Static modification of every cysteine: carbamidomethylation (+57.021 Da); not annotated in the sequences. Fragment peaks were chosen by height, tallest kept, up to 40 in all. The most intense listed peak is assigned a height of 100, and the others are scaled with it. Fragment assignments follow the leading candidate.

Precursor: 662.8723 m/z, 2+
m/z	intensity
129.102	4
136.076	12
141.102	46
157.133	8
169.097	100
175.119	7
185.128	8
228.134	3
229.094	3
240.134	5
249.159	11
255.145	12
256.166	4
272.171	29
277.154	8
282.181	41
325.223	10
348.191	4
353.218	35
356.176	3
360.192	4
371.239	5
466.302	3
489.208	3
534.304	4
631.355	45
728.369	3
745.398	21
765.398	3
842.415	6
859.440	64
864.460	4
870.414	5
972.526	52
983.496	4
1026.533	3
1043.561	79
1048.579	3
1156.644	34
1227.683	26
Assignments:
mz,ion
175.12,y1
272.17,y2
371.24,y3
534.30,y4
631.36,y5
745.40,y6
859.44,y7
972.53,y8
1043.56,y9
1156.64,y10
1227.68,y11
169.10,b2
282.18,b3
353.22,b4
466.30,b5
255.15,y2-NH3
728.37,y6-NH3
842.42,y7-NH3
1026.53,y9-NH3
141.10,a2
325.22,a4
157.13,int AI-CO
185.13,int AI
228.13,int IN
229.09,int NN
256.17,int AIA
360.19,int PYV
489.21,int NNPY
136.08,Y immonium
ID: PAIAINNPYVPR
How sure: 0.99
Modifications: none
Chemical formula: C61H97N17O16
Monoisotopic mass: 1323.7299 Da
Mass error: +0.1 ppm
Bonds covered: 11 of 11
From protein: Kappa-casein (CSN3, P07498)
Residues: 67-78
Taxon: Homo sapiens
Measured neutral mass: 1323.730 Da
Order not shown by the fragments: none

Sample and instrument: Organism of origin: Homo sapiens. enzyme=trypsin. Note that fragmentation was by HCD.